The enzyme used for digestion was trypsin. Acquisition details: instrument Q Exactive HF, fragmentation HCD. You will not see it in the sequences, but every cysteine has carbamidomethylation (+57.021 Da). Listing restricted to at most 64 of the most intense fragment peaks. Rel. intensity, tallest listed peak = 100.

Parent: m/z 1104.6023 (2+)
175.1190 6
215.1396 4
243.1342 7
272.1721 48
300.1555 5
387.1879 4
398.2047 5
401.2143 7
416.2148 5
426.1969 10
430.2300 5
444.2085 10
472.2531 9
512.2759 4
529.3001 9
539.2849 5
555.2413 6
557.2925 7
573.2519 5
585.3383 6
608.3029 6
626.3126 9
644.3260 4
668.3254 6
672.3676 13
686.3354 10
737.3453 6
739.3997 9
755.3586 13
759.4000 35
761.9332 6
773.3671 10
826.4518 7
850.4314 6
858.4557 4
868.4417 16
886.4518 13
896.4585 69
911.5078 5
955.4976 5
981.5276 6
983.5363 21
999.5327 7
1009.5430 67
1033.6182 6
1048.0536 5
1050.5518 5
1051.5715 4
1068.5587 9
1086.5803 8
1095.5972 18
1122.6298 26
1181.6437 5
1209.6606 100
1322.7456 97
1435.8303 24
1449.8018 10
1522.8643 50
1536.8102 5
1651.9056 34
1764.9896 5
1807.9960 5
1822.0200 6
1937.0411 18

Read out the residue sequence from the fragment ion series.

Precursor m/z 1104.6023, charge 2+, neutral mass 2207.190 Da.

y ladder as read from the C-terminus, with water plus a proton (19.018) as the base:
y1 175.1190: +156.1012 = R
y2 272.1721: +97.0531 = P
y3 401.2143: +129.0422 = E
y4 472.2531: +71.0388 = A
y5 585.3383: +113.0852 = L/I
y6 672.3676: +87.0293 = S
y7 759.4000: +87.0324 = S
y8 896.4585: +137.0585 = H
y9 1009.5430: +113.0845 = L/I
y10 1122.6298: +113.0868 = L/I
y11 1209.6606: +87.0308 = S
y12 1322.7456: +113.0850 = L/I
y13 1435.8303: +113.0847 = L/I
y14 1522.8643: +87.0340 = S
y15 1651.9056: +129.0413 = E
y16 1764.9896: +113.0840 = L/I
y17 1822.0200: +57.0304 = G
Intact peptide (MH+) less the final y ion: 386.18 = a stretch of undetermined residues

From a start of one proton (1.007), the b ions read from the N-terminal end:
b2 243.1342: +242.1269 = a gap that could be E + L/I, or K + N
b3 300.1555: +57.0213 = G
b4 387.1879: +87.0324 = S
b5 444.2085: +57.0206 = G
b6 557.2925: +113.0840 = L/I
b7 686.3354: +129.0429 = E
b8 773.3671: +87.0317 = S
b9 886.4518: +113.0847 = L/I
b10 999.5327: +113.0809 = L/I
b11 1086.5803: +87.0476 = S
b(n) 1449.8018: +363.2215 = a stretch of undetermined residues
b(n) 1807.9960: +358.1942 = a stretch of undetermined residues
b(n) 1937.0411: +129.0451 = E
Between the last b ion and the whole peptide (MH+ - H2O): 253.15 = a gap that could be P + R

What the steps support is [gap 242.1269]GSGLESLLSLLHSSLAEPR; they leave the rest open. L is written for L/I.

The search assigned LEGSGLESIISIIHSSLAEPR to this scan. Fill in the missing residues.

242.1269 Da is LE, whose residues add up to 242.127.
The peptide's calculated mass is 2207.180 Da.

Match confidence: 99%
Interpreted peaks: y1 = 175.1190 | a2 = 215.1396 | b2 = 243.1342 | y2 = 272.1721 | b3 = 300.1555 | b4 = 387.1879 | y3 = 401.2143 | a5 = 416.2148 | b5-H2O = 426.1969 | b5 = 444.2085 | y4 = 472.2531 | a6 = 529.3001 | b6-H2O = 539.2849 | b6 = 557.2925 | y5 = 585.3383 | b7-H2O = 668.3254 | y6 = 672.3676 | b7 = 686.3354 | b8-H2O = 755.3586 | y7 = 759.4000 | y14²⁺ = 761.9332 | b8 = 773.3671 | y15²⁺ = 826.4518 | a9 = 858.4557 | b9-H2O = 868.4417 | b9 = 886.4518 | y8 = 896.4585 | y17²⁺ = 911.5078 | b10-H2O = 981.5276 | y19²⁺ = 983.5363 | b10 = 999.5327 | y9 = 1009.5430 | y20²⁺ = 1048.0536 | b11-H2O = 1068.5587 | b11 = 1086.5803 | prec-H2O²⁺ = 1095.5972 | y10 = 1122.6298 | b12-H2O = 1181.6437 | y11 = 1209.6606 | y12 = 1322.7456 | y13 = 1435.8303 | b14 = 1449.8018 | y14 = 1522.8643 | y15 = 1651.9056 | y16 = 1764.9896 | b18 = 1807.9960 | y17 = 1822.0200 | b19 = 1937.0411